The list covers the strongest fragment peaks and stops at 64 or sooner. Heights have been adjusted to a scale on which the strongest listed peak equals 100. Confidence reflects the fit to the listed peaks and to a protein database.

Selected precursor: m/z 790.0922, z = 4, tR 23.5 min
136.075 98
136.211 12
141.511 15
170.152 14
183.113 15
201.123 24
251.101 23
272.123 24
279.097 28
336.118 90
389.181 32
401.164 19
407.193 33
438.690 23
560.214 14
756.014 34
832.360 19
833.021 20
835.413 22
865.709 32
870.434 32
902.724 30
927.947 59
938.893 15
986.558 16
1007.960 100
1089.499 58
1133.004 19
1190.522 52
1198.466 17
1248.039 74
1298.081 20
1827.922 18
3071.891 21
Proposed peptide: YDGVEVDDSYC(+57.02)DALTRPEPVHEFC(+57.02)AGR
Chance of being right: 90%
Chemical formula: C134H197N37O48S2
Monoisotopic mass: 3156.3553 Da
Mass error: -4.9 ppm
Matched intensity: 64%
Bonds covered: 10 of 26
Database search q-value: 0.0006
Residues whose order the peaks leave open: Y1-D2, V4-V6, A13-V20, H21-R27
Peak identities: 136.075 immonium Y, 251.101 a2, 272.123 internal DGV, 279.097 b2, 336.118 b3, 401.164 internal DGVE, 438.690 y7^2, 832.360 y21^3, 870.434 y15^2, 927.947 y16^2, 1007.960 y17^2, 1089.499 y18^2, 1133.004 y19^2, 1190.522 y20^2, 1248.039 y21^2

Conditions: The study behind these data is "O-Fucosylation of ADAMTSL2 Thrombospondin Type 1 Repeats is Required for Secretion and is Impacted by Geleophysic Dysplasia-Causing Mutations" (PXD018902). The sample was taken from Mus musculus. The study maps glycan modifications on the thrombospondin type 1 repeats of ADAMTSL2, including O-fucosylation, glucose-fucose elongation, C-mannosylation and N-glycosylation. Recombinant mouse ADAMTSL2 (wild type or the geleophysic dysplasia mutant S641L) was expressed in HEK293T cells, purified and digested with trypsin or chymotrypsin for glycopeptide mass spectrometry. Experimental condition: strain: HEK293T (expression host); material: purified recombinant ADAMTSL2-Myc-6xHis protein. enzyme=trypsin. Instrument used: Q Exactive. Fragmentation used: HCD.